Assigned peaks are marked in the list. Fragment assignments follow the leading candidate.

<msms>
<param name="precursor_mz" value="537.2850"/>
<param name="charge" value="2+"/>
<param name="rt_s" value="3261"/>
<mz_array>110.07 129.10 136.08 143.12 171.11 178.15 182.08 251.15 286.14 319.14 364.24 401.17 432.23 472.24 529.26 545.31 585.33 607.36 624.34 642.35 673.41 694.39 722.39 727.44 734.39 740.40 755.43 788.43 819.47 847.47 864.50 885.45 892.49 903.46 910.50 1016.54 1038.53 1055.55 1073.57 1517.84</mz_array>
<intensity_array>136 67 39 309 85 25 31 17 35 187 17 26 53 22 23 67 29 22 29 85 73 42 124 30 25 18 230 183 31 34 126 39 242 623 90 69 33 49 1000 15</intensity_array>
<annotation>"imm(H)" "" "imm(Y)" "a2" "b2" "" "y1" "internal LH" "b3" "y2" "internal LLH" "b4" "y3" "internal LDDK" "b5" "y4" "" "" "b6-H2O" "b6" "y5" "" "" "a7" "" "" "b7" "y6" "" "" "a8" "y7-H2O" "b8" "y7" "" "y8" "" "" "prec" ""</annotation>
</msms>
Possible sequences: {"GLDDKLLHY": "99%"}
Chemical formula: C49H76N12O15; Precursor error: +0.1 ppm; Cleavages seen: 8 of 8; Taxon: Homo sapiens; Measured neutral mass: 1072.555 Da

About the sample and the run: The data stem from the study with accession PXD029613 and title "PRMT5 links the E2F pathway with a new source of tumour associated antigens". The sample comes from Homo sapiens. Sample details: strain: HCT116; material: colon cancer cells. Keep in mind that nobody digested this sample with a protease before measuring it. Instrument used: Orbitrap Fusion Lumos.